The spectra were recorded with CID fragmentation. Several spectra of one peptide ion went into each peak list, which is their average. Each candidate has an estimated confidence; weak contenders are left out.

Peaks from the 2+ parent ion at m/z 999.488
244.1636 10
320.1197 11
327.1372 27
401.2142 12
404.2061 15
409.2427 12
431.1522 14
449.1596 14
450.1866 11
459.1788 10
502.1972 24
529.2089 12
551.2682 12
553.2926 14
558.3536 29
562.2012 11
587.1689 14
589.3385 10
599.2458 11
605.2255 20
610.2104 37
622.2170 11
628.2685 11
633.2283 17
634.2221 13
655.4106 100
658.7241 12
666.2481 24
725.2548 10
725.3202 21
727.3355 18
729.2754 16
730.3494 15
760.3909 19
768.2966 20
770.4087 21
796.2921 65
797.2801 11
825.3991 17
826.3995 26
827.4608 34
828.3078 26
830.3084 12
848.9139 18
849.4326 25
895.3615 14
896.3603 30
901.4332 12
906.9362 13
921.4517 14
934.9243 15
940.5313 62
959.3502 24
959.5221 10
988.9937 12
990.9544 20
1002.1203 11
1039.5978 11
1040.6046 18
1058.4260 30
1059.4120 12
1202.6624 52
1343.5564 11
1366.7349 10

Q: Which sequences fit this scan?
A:
  WDEAMYYVLGDPSVKPK 0.99

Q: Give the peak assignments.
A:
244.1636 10 y2+
320.1197 11 unknown
327.1372 27 unknown
401.2142 12 unknown
404.2061 15 unknown
409.2427 12 unknown
431.1522 14 b3+
449.1596 14 unknown
450.1866 11 unknown
459.1788 10 unknown
502.1972 24 b4+
529.2089 12 internal-AMYY
551.2682 12 unknown
553.2926 14 unknown
558.3536 29 y5+
562.2012 11 unknown
587.1689 14 unknown
589.3385 10 unknown
599.2458 11 unknown
605.2255 20 a5+
610.2104 37 unknown
622.2170 11 unknown
628.2685 11 unknown
633.2283 17 b5+
634.2221 13 b5+ 13C
655.4106 100 y6+
658.7241 12 unknown
666.2481 24 unknown
725.2548 10 unknown
725.3202 21 unknown
727.3355 18 unknown
729.2754 16 unknown
730.3494 15 unknown
760.3909 19 unknown
768.2966 20 a6+
770.4087 21 unknown
796.2921 65 b6+
797.2801 11 unknown
825.3991 17 unknown
826.3995 26 unknown
827.4608 34 y8+
828.3078 26 unknown
830.3084 12 unknown
848.9139 18 y15++
849.4326 25 unknown
895.3615 14 unknown
896.3603 30 unknown
901.4332 12 unknown
906.9362 13 unknown
921.4517 14 unknown
934.9243 15 unknown
940.5313 62 y9+
959.3502 24 b7+
959.5221 10 unknown
988.9937 12 unknown
990.9544 20 parent-NH3++
1002.1203 11 unknown
1039.5978 11 y10+
1040.6046 18 unknown
1058.4260 30 b8+
1059.4120 12 b8+ 13C
1202.6624 52 y11+
1343.5564 11 b11+
1366.7349 10 unknown

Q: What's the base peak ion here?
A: m/z 655.4106, ion y6+, the last 6 residues (PSVKPK), charge 1+.

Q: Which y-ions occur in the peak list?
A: y2, y5, y6, y8, y9, y10, y11 and y15.

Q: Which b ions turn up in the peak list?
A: b3, b4, b5, b6, b7, b8 and b11.